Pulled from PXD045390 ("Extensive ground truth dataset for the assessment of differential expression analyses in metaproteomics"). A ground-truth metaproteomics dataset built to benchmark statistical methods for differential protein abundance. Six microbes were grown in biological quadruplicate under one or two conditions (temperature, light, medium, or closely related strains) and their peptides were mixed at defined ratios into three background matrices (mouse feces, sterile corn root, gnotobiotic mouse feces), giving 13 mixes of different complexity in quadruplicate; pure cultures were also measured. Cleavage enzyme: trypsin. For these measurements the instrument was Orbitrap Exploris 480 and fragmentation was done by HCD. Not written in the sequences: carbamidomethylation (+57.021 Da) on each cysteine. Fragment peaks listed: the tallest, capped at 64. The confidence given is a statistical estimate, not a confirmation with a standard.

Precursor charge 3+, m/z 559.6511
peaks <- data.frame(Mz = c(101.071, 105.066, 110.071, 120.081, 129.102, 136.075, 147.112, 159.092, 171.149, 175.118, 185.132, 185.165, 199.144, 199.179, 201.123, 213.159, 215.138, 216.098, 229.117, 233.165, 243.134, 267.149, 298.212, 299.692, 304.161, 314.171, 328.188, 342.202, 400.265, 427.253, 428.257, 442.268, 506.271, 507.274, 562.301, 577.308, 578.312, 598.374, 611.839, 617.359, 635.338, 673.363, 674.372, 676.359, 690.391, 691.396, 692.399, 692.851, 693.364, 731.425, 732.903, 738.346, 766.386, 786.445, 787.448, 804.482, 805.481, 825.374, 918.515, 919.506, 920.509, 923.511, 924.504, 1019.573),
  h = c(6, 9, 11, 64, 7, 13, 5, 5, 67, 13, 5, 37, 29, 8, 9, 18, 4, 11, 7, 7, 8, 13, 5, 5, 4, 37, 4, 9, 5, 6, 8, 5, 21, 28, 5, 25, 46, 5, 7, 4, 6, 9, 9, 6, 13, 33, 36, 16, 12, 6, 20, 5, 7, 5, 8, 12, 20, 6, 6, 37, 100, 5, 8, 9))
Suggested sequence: LVLEVAQ[Deamidated]HLGENVVR
Match probability: 0.70
Runners-up: LVLEVAQHLGEN[Deamidated]VVR, probability 0.10
The fragments leave the site open.
Fragment ions (top candidate):
185.165	a2
732.903	y13 2+
213.159	b2
175.118	y1
693.364	b13-H2O 2+
110.071	imm H
673.363	y6
611.839	y11 2+
676.359	y12 2+
786.445	y7
923.511	y8
562.301	y10 2+